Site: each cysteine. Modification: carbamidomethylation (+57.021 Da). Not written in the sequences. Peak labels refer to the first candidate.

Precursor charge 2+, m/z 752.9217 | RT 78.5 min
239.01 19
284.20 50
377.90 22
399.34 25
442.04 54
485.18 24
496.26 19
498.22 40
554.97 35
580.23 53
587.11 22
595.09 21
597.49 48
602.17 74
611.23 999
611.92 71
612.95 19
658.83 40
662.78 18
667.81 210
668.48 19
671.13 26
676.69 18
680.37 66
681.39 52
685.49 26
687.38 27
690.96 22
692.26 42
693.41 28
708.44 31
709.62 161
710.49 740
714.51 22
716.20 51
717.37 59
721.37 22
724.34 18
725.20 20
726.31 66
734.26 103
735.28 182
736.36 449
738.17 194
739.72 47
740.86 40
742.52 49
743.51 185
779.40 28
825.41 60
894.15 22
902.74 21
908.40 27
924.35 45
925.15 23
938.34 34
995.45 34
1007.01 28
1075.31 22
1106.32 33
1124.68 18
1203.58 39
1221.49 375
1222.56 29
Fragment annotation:
- 399.34: y(3)
- 498.22: y(4)
- 597.49: y(5)
- 726.31: y(6)
- 825.41: y(7)
- 924.35: y(8)
- 995.45: y(9)
- 1221.49: y(11)
- 611.23: y(11)^2+
- 667.81: y(12)^2+
- 717.37: y(13)^2+
- 680.37: b(7)
- 779.40: b(8)
- 908.40: b(9)
- 580.23: y(5)-NH3
- 743.51: precursor-H2O^2+
- 925.15: y(8) 13C
- 1222.56: y(11) 13C
Ranking:
1. AVIPEAVVEVVDHK: high, 99%
Modified residues: none
Formula: C68H113N17O21
Monoisotopic mass: 1503.8297 Da
Precursor error: -0.6 ppm
Cleavages seen: 10 of 13
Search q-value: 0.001
Protein: Protein arginine N-methyltransferase 3 (Prmt3, Q922H1)
Protein's organism: Mus musculus
Measured neutral mass: 1503.829 Da

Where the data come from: The specimen is from Mus musculus. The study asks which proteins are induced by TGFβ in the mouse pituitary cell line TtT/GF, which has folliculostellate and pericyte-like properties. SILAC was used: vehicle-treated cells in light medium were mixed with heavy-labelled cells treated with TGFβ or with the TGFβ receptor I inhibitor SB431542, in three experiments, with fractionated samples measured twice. Recorded for this sample: strain: TtT/GF; material: cultured cells; silac mix: vehicle (light) and TGFβ (heavy); fraction: fraction 5. The protease here was trypsin. Spectrometer: LTQ Orbitrap. Fragment m/z values are accurate only to about 0.5.